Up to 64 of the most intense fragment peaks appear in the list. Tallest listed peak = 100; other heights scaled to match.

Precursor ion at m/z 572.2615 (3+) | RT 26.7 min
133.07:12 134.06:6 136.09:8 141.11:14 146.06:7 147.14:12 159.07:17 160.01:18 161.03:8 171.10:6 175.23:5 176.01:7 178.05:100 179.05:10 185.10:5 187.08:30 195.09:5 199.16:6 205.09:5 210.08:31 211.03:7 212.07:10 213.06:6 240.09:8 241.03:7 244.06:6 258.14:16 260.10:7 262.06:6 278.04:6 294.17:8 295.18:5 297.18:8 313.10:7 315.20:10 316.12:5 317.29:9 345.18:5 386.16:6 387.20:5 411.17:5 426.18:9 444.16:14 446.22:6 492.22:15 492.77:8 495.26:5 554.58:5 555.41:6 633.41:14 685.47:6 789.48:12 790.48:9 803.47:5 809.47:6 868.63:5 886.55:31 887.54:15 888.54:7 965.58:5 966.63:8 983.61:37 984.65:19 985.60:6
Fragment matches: 147.14: y1+, 317.29: y3+, 789.48: y7+, 886.55: y8+, 983.61: y9+, 492.22: y9++, 187.08: b2+, 258.14: b3+, 315.20: b4+, 444.16: b5+, 965.58: y9-H2O+, 297.18: b4-H2O+, 426.18: b5-H2O+, 159.07: a2+ or y3++, 887.54: y8+ 13C, 984.65: y9+ 13C
What it could be:
1. ADAGEQC(cam)PPSQQEGLK (confident)
Modified residues: carbamidomethylation on C7; Monoisotopic mass: 1713.7628 Da; Mass error: -0.1 ppm; Explained intensity: 36%; Bonds covered: 9 of 15; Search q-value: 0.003; Precursor neutral mass: 1713.763 Da

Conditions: Proteolysis was carried out with trypsin. Frag. method: HCD. Fragment tolerance: 0.5 m/z.